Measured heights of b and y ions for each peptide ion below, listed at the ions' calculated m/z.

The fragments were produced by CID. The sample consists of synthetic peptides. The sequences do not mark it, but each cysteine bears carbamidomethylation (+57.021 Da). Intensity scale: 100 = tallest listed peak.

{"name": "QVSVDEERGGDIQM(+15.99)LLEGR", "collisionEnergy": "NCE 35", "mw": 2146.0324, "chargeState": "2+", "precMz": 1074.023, "ions": [[809.896,100,"y(14)^2+"],[975.529,76,"y(8)"],[1057.491,61,"b(10)"],[1172.518,54,"b(11)"],[745.375,22,"y(13)^2+"],[943.448,12,"b(8)"],[960.460,11,"y(17)^2+"],[1009.994,10,"y(18)^2+"],[1204.599,7,"y(11)"],[1000.469,6,"b(9)"],[862.445,5,"y(7)"],[680.854,5,"y(12)^2+"],[1915.907,5,"b(17)"],[587.351,5,"y(5)"],[1618.785,4,"y(14)"],[361.183,4,"y(3)"],[1090.556,4,"y(9)"],[867.410,4,"y(15)^2+"],[658.304,3,"b(6)"],[734.387,3,"y(6)"],[1360.700,3,"y(12)"],[1413.661,3,"b(13)"],[1147.578,3,"y(10)"],[474.267,3,"y(4)"],[893.936,2,"b(16)^2+"],[1489.743,2,"y(13)"],[986.968,2,"b(18)^2+"],[780.852,2,"b(14)^2+"],[586.763,2,"b(11)^2+"],[1285.602,2,"b(12)"],[1972.928,1,"b(18)"],[787.347,1,"b(7)"],[1560.696,1,"b(14)"],[837.394,1,"b(15)^2+"],[1673.780,1,"b(15)"],[545.782,1,"y(9)^2+"],[707.334,1,"b(13)^2+"],[315.166,1,"b(3)"],[414.235,1,"b(4)"],[529.249,1,"b(10)^2+"],[529.262,1,"b(5)"],[643.305,1,"b(12)^2+"],[1832.881,1,"y(16)"]]}

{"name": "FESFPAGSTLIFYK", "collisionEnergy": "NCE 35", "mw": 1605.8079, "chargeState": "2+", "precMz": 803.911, "ions": [[1096.604,100,"y(10)"],[1330.704,16,"y(12)"],[548.805,15,"y(10)^2+"],[457.245,9,"y(3)"],[928.514,8,"y(8)"],[277.118,8,"b(2)"],[622.340,7,"y(11)^2+"],[364.150,6,"b(3)"],[511.219,5,"b(4)"],[999.551,5,"y(9)"],[1243.672,5,"y(11)"],[1150.578,5,"b(11)"],[570.329,4,"y(4)"],[871.492,3,"y(7)"],[784.460,2,"y(6)"],[665.856,2,"y(12)^2+"],[310.176,2,"y(2)"],[1297.646,2,"b(12)"],[679.309,2,"b(6)"],[683.413,2,"y(5)"],[1037.494,1,"b(10)"],[1460.710,1,"b(13)"],[736.330,1,"b(7)"],[608.271,1,"b(5)"],[730.377,1,"y(13)^2+"],[924.410,1,"b(9)"],[823.362,1,"b(8)"],[1459.747,1,"y(13)"],[464.761,1,"y(8)^2+"],[500.279,1,"y(9)^2+"]]}

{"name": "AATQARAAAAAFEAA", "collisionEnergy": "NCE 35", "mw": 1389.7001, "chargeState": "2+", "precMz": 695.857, "ions": [[615.815,100,"b(13)^2+"],[651.333,72,"b(14)^2+"],[954.512,58,"b(11)"],[883.474,37,"b(10)"],[812.437,24,"b(9)"],[437.203,18,"y(4)"],[741.400,17,"b(8)"],[1101.580,16,"b(12)"],[650.314,16,"y(7)"],[551.294,13,"b(12)^2+"],[579.277,12,"y(6)"],[508.240,12,"y(5)"],[477.759,11,"b(11)^2+"],[599.326,6,"b(6)"],[670.363,5,"b(7)"],[624.820,4,"y(13)^2+"],[290.135,4,"y(3)"],[442.241,4,"b(10)^2+"],[1230.623,2,"b(13)"],[792.389,2,"y(9)"],[721.352,2,"y(8)"],[948.490,2,"y(10)"],[1019.527,1,"y(11)"],[406.722,1,"b(9)^2+"],[574.296,1,"y(12)^2+"],[510.267,1,"y(11)^2+"],[443.225,1,"b(5)"],[372.188,1,"b(4)"],[371.204,1,"b(8)^2+"],[244.129,1,"b(3)"],[1147.585,1,"y(12)"],[1301.660,1,"b(14)"],[1319.670,1,"y(14)"]]}